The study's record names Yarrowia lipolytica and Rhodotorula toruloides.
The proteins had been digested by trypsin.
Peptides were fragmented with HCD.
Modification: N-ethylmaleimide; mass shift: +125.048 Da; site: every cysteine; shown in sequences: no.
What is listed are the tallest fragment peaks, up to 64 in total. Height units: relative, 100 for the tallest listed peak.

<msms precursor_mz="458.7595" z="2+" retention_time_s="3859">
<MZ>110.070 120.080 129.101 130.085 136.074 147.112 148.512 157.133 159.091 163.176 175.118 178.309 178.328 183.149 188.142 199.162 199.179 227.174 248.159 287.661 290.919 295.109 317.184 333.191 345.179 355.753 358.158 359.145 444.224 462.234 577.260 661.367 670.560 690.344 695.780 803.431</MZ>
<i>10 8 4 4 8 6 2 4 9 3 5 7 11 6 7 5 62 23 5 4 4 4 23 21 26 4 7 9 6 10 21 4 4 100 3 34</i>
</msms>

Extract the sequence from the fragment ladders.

Neutral mass 915.504 Da (precursor m/z 458.7595, 2+).

y series, C-terminal residue first, counted from water plus a proton (19.018):
y1 147.112: +128.094 = K
y2 333.191: +186.079 = W
y3 462.234: +129.043 = E
y4 577.260: +115.026 = D
y5 690.344: +113.084 = L/I
y6 803.431: +113.087 = L/I
Between the last y ion and the whole peptide (MH+): 113.08 = L/I

Peptide: LLIDEWK | calculated mass: 915.507 Da. The masses do not tell L from I, so that choice is not read from the ladders.

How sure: near certain
Ion assignments: [(147.112, "y1+"), (333.191, "y2+"), (462.234, "y3+"), (577.260, "y4+"), (690.344, "y5+"), (803.431, "y6+"), (227.174, "b2+"), (129.101, "y1-H2O+"), (130.085, "y1-NH3+"), (444.224, "y3-H2O+"), (199.179, "a2+"), (358.158, "int. IDE"), (159.091, "immonium W")]